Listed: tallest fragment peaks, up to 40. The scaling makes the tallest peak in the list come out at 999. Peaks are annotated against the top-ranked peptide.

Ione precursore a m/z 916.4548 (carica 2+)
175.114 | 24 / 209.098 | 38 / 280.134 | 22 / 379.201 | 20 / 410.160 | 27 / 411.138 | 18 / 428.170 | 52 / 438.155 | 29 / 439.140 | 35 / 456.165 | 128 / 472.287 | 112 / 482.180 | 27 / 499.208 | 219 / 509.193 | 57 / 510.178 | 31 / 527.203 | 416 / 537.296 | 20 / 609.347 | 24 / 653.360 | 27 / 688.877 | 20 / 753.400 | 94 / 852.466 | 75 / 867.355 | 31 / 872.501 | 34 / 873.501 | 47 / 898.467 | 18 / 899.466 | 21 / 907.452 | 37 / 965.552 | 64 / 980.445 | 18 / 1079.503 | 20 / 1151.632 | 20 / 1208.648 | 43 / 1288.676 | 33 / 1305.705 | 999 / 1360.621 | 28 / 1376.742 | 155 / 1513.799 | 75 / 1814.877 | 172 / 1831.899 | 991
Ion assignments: a4 at 428.170; b4-H2O at 438.155; b4 at 456.165; y4 at 472.287; a5 at 499.208; b5-H2O at 509.193; b5 at 527.203; y5 at 609.347; y12²⁺ at 653.360; y13²⁺ at 688.877; y7 at 753.400; y8 at 852.466; b8 at 867.355; precursor-H2O²⁺ at 907.452; y9 at 965.552; b9 at 980.445; b10 at 1079.503; y10 at 1151.632; y11 at 1208.648; y12-NH3 at 1288.676; y12 at 1305.705; b13 at 1360.621; y13 at 1376.742; y14 at 1513.799; precursor at 1831.899
Potential peptides:
- C(cam)GTHAPGWIVGSHPSLR (99%)
Modifications: carbamidomethylation on C1
Formula: C80H122N26O22S
Mass error: +0.2 ppm
Cleavages seen: 10 of 16
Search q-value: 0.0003

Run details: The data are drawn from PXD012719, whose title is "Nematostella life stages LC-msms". Organism of origin: Nematostella vectensis. Digestion was done with trypsin. Run on Q Exactive. Where isotope peaks gave a fragment's charge, it was converted to its singly charged m/z.